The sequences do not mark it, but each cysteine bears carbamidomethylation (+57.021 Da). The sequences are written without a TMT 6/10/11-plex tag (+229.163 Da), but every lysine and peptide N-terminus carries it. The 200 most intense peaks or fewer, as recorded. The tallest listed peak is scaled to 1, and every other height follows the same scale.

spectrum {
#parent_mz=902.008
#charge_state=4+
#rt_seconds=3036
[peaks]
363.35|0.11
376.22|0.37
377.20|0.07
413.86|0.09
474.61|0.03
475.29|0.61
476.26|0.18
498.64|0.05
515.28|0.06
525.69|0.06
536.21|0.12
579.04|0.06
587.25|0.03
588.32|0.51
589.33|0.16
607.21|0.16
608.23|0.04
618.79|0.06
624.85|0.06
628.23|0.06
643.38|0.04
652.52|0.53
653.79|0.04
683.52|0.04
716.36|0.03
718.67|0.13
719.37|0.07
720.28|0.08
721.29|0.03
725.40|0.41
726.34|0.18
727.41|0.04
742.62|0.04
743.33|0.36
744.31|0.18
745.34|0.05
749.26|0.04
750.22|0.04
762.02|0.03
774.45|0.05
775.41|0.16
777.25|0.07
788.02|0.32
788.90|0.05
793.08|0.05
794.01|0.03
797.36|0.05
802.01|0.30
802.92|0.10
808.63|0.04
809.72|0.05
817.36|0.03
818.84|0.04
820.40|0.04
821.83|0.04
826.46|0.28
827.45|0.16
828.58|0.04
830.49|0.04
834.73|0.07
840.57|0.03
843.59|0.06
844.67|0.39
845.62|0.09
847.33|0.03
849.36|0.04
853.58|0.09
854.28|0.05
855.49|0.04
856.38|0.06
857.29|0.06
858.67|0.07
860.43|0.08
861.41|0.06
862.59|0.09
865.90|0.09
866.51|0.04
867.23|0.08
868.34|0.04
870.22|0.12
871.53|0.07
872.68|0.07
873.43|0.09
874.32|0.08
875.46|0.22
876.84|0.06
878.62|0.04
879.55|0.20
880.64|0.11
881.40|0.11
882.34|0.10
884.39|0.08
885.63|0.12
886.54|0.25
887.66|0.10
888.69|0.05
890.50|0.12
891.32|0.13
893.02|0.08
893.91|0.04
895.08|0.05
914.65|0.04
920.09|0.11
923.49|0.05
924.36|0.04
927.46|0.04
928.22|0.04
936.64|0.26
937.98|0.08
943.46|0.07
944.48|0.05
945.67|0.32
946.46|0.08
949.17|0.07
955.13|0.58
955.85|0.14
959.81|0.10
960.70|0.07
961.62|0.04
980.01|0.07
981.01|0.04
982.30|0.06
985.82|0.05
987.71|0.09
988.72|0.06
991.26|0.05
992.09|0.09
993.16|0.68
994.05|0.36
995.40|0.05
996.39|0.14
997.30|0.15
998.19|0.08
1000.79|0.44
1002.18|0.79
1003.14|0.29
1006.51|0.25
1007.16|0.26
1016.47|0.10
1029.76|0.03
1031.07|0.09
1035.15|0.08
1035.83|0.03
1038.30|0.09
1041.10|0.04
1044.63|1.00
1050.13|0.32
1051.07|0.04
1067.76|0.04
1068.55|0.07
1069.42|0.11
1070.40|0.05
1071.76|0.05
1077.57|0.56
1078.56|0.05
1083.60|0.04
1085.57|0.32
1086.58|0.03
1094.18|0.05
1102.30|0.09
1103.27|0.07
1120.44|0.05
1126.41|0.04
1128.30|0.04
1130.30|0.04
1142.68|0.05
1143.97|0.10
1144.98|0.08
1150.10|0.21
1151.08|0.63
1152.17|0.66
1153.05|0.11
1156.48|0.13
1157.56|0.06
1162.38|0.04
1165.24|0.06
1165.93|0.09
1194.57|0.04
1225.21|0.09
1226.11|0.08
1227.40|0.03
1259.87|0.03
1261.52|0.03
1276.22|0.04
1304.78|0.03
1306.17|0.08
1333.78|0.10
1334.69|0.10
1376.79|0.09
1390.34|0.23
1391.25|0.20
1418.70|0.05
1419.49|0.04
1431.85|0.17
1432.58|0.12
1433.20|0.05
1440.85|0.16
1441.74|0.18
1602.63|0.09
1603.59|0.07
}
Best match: ATILDLSCNKLTTLPSDFCGLTHLVK, probability 0.99
PTMs: only the fixed ones; Bonds covered: 18 of 25; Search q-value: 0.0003; Source protein: Leucine-rich repeat-containing protein 59 (LRRC59, Q96AG4); Protein positions: 41-66; Taxon: Homo sapiens; Measured neutral mass: 3604.003 Da; Order not fixed by the main ion series: A1-I3, L4-D5, C8-N9, P15-S16, C19-G20
Fragment ions:
376.22  y1
475.29  y2
588.32  y3
725.40  y4
826.46  y5
413.86  y5^2
1156.48  y8
652.52  y9^2
1418.70  y10
802.01  y12^2
1016.47  y16^2
1194.57  y17^2
955.13  y21^3
515.28  b3
743.33  b5
856.38  b6
943.46  b7
788.02  b10^2
844.67  b11^2
945.67  b13^2
1002.18  b14^2
1225.21  b18^2
1333.78  b20^2
1390.34  b21^2
1440.85  b22^2
1077.57  b25^3
936.64  b13-H2O^2
993.16  y22^3 or b14-H2O^2
1431.85  y21^2 or b22-H2O^2
1602.63  y24^2 or y12
377.20  y1 M+1
476.26  y2 M+1
589.33  y3 M+1
726.34  y4 M+1
744.31  b5 M+1
827.45  y5 M+1
944.48  b7 M+1
1157.56  y8 M+1

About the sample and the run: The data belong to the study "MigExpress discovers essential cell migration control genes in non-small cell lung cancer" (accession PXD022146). The sample was prepared from Homo sapiens. Experimental condition: material: cultured cells (cell lysate); medium: RPMI with 10% FBS. Enzyme: trypsin. MS/MS on Orbitrap Fusion Lumos, fragmentation by CID. Fragments were measured at unit resolution, so match them within 0.5 m/z.